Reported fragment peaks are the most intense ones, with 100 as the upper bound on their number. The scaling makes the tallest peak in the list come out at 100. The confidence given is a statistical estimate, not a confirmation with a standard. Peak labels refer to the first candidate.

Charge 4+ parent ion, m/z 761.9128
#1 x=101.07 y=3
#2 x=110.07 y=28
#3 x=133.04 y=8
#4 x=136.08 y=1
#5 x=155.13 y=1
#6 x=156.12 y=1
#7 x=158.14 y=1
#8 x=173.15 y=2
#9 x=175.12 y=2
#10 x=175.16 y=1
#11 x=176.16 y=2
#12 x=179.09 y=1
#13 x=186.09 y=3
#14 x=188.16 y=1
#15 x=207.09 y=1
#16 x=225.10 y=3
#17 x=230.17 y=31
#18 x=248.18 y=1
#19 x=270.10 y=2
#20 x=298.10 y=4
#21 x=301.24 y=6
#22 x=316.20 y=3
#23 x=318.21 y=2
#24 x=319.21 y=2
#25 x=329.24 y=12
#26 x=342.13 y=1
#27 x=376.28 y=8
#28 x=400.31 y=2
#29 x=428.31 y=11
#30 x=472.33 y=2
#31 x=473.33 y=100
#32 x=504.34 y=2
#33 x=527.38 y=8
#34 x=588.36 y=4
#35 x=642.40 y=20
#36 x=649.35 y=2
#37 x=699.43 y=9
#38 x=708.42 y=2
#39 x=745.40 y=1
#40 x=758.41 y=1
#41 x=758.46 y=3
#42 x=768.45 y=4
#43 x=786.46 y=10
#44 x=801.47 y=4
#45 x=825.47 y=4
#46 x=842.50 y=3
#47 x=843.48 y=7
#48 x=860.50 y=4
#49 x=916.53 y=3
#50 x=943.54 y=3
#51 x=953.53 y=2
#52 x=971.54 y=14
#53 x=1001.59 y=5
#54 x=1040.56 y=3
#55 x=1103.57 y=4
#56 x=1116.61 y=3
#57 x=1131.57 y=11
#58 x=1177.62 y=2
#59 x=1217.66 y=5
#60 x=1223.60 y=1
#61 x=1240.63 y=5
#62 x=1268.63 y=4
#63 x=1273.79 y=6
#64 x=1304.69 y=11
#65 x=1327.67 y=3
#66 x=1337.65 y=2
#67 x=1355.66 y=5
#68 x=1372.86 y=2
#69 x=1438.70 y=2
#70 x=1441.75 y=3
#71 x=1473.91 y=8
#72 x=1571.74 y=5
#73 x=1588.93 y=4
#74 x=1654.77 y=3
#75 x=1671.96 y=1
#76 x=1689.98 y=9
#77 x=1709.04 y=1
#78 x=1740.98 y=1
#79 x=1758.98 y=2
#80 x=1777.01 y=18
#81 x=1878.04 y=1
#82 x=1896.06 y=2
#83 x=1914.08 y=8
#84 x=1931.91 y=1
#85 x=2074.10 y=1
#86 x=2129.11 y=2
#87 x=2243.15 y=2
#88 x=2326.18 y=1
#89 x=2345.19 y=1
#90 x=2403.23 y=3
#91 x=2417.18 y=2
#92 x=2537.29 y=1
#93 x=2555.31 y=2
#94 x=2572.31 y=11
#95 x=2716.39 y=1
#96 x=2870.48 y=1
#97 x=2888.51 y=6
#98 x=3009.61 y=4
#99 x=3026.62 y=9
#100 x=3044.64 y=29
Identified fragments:
y1 +K(tmt)	376.28
y2 +P	473.33
y3 +D	588.36
y6 +NTL	916.53
y7 +K(tmt)	1273.79
y8 +V	1372.86
y9 +T	1473.91
y10 +D	1588.93
y11 +T	1689.98
y12 +S	1777.01
y13 +H	1914.08
y14 +C(cam)	2074.10
y18	2403.23
y21 +VVD	2716.39
b1 +(tmt)-V	329.24
b2 +V	428.31
b3 +V	527.38
b4 +D	642.40
b5 +G	699.43
b6 +S	786.46
b7 +G	843.48
b8 +Q	971.54
b9 +C(cam)	1131.57
b10 +H	1268.63
b11 +S	1355.66
b13 +TD	1571.74
b16 +TVK(tmt)	2129.11
b17 +N	2243.15
b20 +TLD	2572.31
y11-H2O	1671.96
y13-H2O	1896.06
b6-H2O	768.45
b7-H2O	825.47
b8-H2O	953.53
b11-H2O	1337.65
b12-H2O	1438.70
b14-H2O	1654.77
b18-H2O	2326.18
a1	301.24
a2	400.31
a6	758.46
a8	943.54
a9	1103.57
a10	1240.63
a11	1327.67
precursor	3044.64
internal-GQ	186.09
internal-HS-H2O	207.09
internal-HS	225.10
internal-C(cam)H-CO	270.10
internal-C(cam)H	298.10
Q immonium	101.07
H immonium	110.07
C(cam) immonium	133.04
intact tag	230.17
Top candidate: (tmt)-VVVDGSGQC(cam)HSTDTVK(tmt)NTLDPK(tmt)
Posterior probability: 0.99
Elemental formula: C121[13C]12H221N32[15N]3O43S | Intensity explained: 81% | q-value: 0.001 | Measured neutral mass: 3043.622 Da | Order not fixed by the main ion series: T18-L19

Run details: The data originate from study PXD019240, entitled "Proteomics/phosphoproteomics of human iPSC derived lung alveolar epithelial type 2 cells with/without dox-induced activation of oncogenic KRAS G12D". Organism of origin: Homo sapiens. The digesting enzyme was trypsin. For these measurements the instrument was Q Exactive HF-X. Processing: isotope clusters collapsed and converted to charge 1; other peaks left as measured.